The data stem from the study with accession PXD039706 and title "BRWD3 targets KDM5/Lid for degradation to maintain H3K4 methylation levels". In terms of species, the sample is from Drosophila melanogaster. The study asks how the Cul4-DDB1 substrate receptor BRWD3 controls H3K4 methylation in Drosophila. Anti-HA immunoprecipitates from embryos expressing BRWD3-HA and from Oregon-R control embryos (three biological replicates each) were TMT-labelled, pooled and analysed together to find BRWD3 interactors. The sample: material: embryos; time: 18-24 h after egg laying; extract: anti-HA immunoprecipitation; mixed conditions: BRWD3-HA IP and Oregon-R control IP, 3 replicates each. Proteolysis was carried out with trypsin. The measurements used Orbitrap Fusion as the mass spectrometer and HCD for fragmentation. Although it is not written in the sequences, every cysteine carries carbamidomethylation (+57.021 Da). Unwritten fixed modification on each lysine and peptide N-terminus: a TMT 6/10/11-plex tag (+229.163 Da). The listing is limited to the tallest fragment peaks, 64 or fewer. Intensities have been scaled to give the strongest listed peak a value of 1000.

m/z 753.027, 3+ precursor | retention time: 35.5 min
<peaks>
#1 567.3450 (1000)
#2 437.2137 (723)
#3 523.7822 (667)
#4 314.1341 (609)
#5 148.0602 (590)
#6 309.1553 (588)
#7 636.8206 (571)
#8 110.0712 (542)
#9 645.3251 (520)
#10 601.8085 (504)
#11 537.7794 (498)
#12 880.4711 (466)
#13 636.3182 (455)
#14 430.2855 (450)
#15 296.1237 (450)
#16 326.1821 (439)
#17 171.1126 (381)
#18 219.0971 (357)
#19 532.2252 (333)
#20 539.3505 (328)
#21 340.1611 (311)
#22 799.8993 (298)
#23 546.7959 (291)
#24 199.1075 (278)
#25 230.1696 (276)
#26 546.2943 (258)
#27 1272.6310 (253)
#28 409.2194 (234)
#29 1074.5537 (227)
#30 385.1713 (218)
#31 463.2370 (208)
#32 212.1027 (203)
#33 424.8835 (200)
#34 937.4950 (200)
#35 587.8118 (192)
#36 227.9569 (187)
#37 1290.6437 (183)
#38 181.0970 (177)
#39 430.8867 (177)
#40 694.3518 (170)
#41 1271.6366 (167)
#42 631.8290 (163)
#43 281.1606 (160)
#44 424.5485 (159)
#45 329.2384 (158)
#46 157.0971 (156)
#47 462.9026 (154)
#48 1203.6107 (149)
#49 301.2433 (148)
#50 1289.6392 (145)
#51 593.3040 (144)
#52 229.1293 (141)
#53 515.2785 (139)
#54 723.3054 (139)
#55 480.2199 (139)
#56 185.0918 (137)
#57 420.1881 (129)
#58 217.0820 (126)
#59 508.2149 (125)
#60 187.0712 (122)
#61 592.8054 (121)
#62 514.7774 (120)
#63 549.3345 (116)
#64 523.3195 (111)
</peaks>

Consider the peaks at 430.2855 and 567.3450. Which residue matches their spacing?
They sit 137.0595 apart, and that matches histidine (H) (residue mass 137.0589).

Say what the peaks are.
148.0602: y1 +E | 219.0971: y2 +A | 532.2252: y5 +PTD | 329.2384: b1 +V | 430.2855: b2 +T | 567.3450: b3 +H | 880.4711: b6 +PTD | 937.4950: b7 +G | 1074.5537: b8 +H | 537.7794: b8^2 | 601.8085: b9^2 +Q | 1289.6392: b10 +S | 645.3251: b10^2 | 549.3345: b3-H2O | 592.8054: b9-H2O^2 | 1271.6366: b10-H2O | 636.3182: b10-H2O^2 | 301.2433: a1 | 539.3505: a3 | 157.0971: internal SP-CO | 171.1126: internal PT-CO | 181.0970: internal PT-H2O | 185.0918: internal SP | 187.0712: internal DA | 199.1075: internal PT | 212.1027: internal PN | 217.0820: internal TD | 296.1237: internal PTD-H2O | 309.1553: internal PPN | 314.1341: internal PTD | 340.1611: internal PNQ | 385.1713: internal PTDA | 437.2137: internal THPT | 508.2149: internal PTDGH | 110.0712: immonium H | 230.1696: whole tag | 593.3040: b9-H2O^2 isotope | 636.8206: b10-H2O^2 isotope | 1272.6310: b10-H2O isotope | 1290.6437: b10 isotope

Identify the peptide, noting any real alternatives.
VTHPTDGHQSPPNQPTDAE (prob. 99%)